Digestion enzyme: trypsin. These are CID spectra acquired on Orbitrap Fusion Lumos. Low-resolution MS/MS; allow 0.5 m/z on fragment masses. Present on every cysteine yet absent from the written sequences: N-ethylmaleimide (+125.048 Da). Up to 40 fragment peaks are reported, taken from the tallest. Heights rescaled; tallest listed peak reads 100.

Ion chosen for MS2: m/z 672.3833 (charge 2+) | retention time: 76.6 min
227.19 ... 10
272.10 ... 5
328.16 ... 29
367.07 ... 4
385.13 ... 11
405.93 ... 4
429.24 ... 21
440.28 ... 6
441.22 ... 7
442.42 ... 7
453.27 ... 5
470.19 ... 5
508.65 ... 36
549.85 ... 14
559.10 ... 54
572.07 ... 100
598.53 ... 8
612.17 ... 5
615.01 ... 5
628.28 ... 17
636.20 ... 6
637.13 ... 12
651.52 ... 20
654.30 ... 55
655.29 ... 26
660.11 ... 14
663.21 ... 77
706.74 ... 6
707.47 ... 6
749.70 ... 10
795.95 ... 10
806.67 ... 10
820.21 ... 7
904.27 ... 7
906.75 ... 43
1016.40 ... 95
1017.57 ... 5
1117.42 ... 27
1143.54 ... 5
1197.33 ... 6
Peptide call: ILTPVLSDVQMK, 99%
PTMs: none
Theoretical neutral mass: 1342.7530 Da
Error: -0.7 ppm
Backbone bonds with an ion: 6 of 11
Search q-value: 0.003
Cleavage: one end was not made by the enzyme
Explained peaks:
mz,ion
227.19,b2
328.16,b3
405.93,y3
508.65,y9²⁺
559.10,y10²⁺
637.13,b6
663.21,precursor-H2O²⁺
820.21,y7
1016.40,y9
1017.57,y9 13C
1117.42,y10
1197.33,b11